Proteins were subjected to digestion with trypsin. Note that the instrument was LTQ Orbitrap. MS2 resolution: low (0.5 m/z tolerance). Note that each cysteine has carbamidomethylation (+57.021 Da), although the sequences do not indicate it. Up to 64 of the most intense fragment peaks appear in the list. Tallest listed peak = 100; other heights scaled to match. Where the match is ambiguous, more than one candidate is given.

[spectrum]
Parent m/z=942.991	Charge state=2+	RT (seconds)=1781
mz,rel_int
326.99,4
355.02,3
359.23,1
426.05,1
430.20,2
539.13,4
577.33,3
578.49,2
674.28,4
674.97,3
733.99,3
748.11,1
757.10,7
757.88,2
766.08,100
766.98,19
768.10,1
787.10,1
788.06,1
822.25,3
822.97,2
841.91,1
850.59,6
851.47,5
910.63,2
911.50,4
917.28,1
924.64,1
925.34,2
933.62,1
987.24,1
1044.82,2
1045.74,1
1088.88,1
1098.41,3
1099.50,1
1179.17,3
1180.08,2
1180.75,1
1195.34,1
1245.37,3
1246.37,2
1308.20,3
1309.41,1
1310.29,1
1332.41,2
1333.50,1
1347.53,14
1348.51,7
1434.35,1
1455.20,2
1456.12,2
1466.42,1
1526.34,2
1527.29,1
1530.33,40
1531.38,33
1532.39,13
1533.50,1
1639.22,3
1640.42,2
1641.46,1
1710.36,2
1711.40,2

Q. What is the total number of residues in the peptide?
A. 17 amino acid residues.

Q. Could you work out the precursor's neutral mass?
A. The expression (m/z − 1.00728) × 2 evaluates to 1883.967 Da.

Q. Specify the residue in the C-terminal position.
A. Residue: arginine (R).

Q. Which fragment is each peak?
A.
577.33 y_5
1098.41 y_9
1245.37 y_10 +M[+15.9949]
1332.41 y_11 +S
1530.33 y_13 +PT
766.08 y_13^2
822.25 y_14^2 +I
355.02 b_4
1308.20 b_12
326.99 a_4
578.49 y_5 M+1
1099.50 y_9 M+1
1246.37 y_10 M+1
1333.50 y_11 M+1
1531.38 y_13 M+1

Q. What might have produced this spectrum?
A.
#1 ALGIPTSM[+15.9949]FTCIFALAR	0.99

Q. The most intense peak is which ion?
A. The signal at m/z 766.08 corresponds to y_13^2, namely the last 13 residues (PTSMFTCIFALAR), charge 2+.

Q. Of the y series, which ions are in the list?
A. y5, y9, y10, y11, y13 and y14.